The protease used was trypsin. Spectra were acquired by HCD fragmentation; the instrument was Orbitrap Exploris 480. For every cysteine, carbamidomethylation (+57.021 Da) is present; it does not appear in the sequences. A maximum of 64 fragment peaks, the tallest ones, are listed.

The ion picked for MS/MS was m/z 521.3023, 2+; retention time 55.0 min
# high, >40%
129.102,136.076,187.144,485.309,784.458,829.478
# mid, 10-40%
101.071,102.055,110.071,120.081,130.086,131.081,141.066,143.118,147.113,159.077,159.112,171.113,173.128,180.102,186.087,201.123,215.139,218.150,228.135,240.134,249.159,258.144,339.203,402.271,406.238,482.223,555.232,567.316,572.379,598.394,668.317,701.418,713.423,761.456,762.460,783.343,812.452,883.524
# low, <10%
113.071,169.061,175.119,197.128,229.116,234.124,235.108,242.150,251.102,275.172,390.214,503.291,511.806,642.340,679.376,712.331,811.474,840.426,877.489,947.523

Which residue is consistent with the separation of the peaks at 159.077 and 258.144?
A residue mass of 99.068, that of valine (V), matches the observed gap of 99.067.

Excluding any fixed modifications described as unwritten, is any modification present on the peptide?
No modifications to list.

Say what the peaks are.
147.113: y1, 275.172: y2, 485.309: y4, 598.394: y5, 713.423: y6, 784.458: y7, 883.524: y8, 159.077: b2, 258.144: b3, 129.102: y1-H2O, 130.086: y1-NH3, 141.066: b2-H2O, 240.134: b3-H2O, 131.081: a2, 339.203: int(PLQ), 101.071: imm. Q

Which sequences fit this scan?
GTVADIPLQK - 99%

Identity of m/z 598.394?
m/z 598.394 is labelled y5, which refers to the last 5 residues (IPLQK), charge 1+.

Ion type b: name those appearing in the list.
b2 and b3.

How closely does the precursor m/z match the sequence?
Since the calculated m/z is 521.3006, the error works out to +3.3 ppm.